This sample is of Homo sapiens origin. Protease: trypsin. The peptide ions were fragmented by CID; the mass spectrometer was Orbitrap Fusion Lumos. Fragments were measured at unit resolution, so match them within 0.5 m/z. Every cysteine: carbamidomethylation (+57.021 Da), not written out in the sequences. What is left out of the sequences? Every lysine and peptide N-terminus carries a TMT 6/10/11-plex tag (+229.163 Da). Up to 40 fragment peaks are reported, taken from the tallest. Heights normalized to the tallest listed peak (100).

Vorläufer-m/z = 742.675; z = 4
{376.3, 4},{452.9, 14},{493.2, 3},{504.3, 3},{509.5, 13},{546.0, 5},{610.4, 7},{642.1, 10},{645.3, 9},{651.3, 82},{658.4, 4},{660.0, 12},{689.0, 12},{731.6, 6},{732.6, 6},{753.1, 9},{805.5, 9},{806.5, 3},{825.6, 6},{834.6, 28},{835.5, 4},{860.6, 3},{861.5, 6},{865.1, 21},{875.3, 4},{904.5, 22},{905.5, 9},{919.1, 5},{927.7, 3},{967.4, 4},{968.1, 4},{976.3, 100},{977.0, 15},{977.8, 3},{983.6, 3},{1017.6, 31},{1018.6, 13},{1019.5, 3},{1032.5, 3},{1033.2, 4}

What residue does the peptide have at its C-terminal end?
K (lysine).

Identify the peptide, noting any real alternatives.
VISEFVIPSVYWVEDQNKK - 99%

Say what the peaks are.
y(12)++ = 976.3, b(10)++ or y(12)+++ = 651.3, b(7) = 1017.6, y(9)++ = 834.6, b(6) = 904.5, b(6)++ = 452.9, b(7)++ = 509.5, b(7) M+1 = 1018.6, y(13)+++ = 689.0, y(7)++ = 660.0, b(10)-H2O++ = 642.1, b(5) = 805.5, b(6) M+1 = 905.5, y(8)++ = 753.1, y(6)++ = 610.4, b(11)++ = 732.6, y(5)++ = 546.0, y(1) = 376.3, b(4) = 658.4, b(5) M+1 = 806.5, y(11)++ = 927.7, y(13)++ = 1032.5

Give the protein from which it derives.
E3 ubiquitin-protein ligase makorin-2 (MKRN2, Q9H000), residues 293 to 311.

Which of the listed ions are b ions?
b4, b5, b6, b7 and b11.

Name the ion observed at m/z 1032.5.
The ion y(13)++ accounts for m/z 1032.5: the last 13 residues (IPSVYWVEDQNKK), charge 2+.

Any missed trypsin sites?
Missed sites: 1, after K18.